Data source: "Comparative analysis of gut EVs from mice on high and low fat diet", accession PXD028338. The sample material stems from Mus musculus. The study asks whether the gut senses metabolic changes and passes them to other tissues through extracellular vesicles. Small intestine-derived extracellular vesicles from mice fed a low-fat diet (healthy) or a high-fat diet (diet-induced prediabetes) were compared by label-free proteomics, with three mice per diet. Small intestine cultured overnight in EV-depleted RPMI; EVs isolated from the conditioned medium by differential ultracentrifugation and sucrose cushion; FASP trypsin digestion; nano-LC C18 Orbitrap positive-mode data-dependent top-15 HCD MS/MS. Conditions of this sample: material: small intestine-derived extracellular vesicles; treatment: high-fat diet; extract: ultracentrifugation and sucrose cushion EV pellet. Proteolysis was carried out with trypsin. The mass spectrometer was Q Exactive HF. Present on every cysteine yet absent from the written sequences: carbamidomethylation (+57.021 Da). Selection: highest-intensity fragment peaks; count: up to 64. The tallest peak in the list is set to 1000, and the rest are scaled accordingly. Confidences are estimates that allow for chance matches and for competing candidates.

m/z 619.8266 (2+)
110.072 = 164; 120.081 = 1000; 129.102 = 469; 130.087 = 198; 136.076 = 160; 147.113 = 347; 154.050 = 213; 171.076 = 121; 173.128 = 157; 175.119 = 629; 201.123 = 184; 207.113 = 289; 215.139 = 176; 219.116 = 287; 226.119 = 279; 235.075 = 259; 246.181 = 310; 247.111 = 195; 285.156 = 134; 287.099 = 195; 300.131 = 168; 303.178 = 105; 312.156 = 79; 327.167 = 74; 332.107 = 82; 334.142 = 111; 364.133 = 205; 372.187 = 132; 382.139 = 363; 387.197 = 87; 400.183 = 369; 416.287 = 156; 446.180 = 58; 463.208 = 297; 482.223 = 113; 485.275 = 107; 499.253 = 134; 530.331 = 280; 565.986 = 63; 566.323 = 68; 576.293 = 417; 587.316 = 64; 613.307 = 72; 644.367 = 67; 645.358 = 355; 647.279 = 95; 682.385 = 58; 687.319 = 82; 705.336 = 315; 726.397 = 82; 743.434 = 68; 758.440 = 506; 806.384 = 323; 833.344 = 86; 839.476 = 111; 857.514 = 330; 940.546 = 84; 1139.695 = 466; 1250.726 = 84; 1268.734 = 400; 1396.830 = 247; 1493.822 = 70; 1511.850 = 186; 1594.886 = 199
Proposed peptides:
1. FSM[+15.9949]VIDNGIVK, probability 99%
Modified residues: oxidation on M3 | Error: +0.8 ppm | Explained intensity: 42% | Backbone bonds with an ion: 7 of 10 | Protein match: Peroxiredoxin-5, mitochondrial (Prdx5, P99029) | Location: 177-187 | Precursor neutral mass: 1237.639 Da | Residues whose order the peaks leave open: F1-M3, G8-I9
What each peak is: 147.113 = y(1), 246.181 = y(2), 416.287 = y(4), 530.331 = y(5), 645.358 = y(6), 758.440 = y(7), 857.514 = y(8), 382.139 = b(3), 129.102 = y(1)-H2O, 130.087 = y(1)-NH3, 940.546 = y(9)-CH4SO, 364.133 = b(3)-H2O, 207.113 = a(2), 285.156 = int. NGI, 287.099 = int. DNG, 334.142 = int. SM[+15.9949]V, 400.183 = int. IDNG, 120.081 = imm(F)